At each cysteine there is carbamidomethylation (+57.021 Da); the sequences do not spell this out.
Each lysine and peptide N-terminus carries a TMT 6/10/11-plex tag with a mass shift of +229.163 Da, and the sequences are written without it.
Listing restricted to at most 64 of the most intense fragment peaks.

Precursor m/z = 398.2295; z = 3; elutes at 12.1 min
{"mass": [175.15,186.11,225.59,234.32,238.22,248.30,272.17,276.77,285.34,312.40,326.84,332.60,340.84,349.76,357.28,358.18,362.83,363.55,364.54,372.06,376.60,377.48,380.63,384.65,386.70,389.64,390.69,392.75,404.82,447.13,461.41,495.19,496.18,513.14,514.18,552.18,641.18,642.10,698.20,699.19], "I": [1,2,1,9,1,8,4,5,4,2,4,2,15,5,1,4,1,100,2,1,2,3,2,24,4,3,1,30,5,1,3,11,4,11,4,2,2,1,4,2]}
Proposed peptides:
* QHGQQLPR (confidence 0.99)
Modified residues: only the fixed ones
Calculated monoisotopic mass: 1191.6675 Da
Precursor error: -0.7 ppm
Intensity explained: 29%
Bonds covered: 6 of 7
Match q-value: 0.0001
Protein's organism: Mus musculus
Stretches of unproven order: P7-R8
Marked peaks: y2 = 272.17, y4 = 513.14, y5 = 641.18, y6 = 698.20, y6^2 = 349.76, b1 = 358.18, b2 = 495.19, b2^2 = 248.30, b3^2 = 276.77, b4^2 = 340.84, b5^2 = 404.82, b6^2 = 461.41, y4 iso1 = 514.18, y5 iso1 = 642.10, y6 iso1 = 699.19

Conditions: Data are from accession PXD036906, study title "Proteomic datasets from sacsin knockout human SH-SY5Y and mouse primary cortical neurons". The sample was prepared from Mus musculus. Protein cleavage by trypsin. Ion dissociation was performed by CID. MS2 resolution: low (0.5 m/z tolerance).